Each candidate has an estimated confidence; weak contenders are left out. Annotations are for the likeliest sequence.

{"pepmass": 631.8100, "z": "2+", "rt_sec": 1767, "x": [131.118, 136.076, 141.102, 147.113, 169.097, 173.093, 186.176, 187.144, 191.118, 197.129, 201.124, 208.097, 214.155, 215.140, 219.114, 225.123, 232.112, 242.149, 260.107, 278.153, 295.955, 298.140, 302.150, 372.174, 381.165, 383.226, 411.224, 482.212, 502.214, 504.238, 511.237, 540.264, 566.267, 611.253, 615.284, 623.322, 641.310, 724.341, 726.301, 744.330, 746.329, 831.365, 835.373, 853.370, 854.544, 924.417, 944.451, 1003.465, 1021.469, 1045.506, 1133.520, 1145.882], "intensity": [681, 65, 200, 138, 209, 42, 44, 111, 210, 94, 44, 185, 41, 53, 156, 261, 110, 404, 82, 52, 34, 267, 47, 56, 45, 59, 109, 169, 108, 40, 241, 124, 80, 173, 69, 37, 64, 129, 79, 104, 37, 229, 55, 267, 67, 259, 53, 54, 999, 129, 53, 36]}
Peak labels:
y1 +K	147.113
y2 +M	278.153
y3 +C	381.165
y4 +T	482.212
y5 +E	611.253
y6 +I	724.341
y7 +E	853.370
y8 +A	924.417
y9 +P	1021.469
y9²⁺	511.237
b2 +LQ	242.149
y7-H2O	835.373
y9-H2O	1003.465
y10-H2O²⁺	566.267
b2-NH3	225.123
a2	214.155
internal PA-CO	141.102
internal PA	169.097
internal PAE	298.140
internal EIE	372.174
internal PAEI	411.224
internal PAEIE	540.264
internal PAEIET	641.310
Potential peptides:
1) LQPAEIETCMK (0.99)
Modifications: none
Elemental formula: C53H91N13O18S2
Theoretical neutral mass: 1261.6046 Da
Mass error: +0.6 ppm
Intensity explained: 59%
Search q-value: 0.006
Neutral mass: 1261.605 Da

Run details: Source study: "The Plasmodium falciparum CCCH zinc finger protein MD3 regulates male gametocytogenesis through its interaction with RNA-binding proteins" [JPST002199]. Conditions of this sample: organism: Plasmodium falciparum. Proteins were digested with trypsin. Fragmented by HCD.